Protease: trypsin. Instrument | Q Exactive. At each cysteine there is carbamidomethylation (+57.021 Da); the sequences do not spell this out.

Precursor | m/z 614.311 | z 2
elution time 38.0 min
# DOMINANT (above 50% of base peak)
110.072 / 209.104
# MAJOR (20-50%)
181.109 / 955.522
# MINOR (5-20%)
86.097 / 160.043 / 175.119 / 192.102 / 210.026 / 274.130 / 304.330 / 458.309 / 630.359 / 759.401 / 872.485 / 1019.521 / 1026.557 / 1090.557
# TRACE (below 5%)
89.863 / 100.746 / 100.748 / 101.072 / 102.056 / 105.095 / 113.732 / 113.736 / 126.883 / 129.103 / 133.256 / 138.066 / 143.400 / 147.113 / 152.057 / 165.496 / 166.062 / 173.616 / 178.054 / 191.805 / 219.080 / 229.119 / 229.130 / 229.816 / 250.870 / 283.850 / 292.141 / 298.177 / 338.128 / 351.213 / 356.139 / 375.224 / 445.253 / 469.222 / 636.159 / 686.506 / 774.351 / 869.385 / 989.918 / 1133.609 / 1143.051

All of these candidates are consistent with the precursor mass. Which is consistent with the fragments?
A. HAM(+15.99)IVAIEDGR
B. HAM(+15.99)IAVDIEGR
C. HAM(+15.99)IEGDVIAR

HAM(+15.99)IEGDVIAR, listed as C.

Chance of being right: 0.99
Fragment assignments: 110.072 -> imm. H, 209.104 -> b2, 181.109 -> a2, 955.522 -> y9-64, 86.097 -> imm. L/I, 1026.557 -> y10-64, 458.309 -> y4, 872.485 -> y8, 175.119 -> y1, 630.359 -> y6, 759.401 -> y7, 1019.521 -> y9, 1090.557 -> y10, 219.080 -> AM(+15.99) internal, 292.141 -> b3-64, 338.128 -> b3-18, 356.139 -> b3, 102.056 -> imm. E, 469.222 -> b4, 869.385 -> b8, 229.130 -> y2-17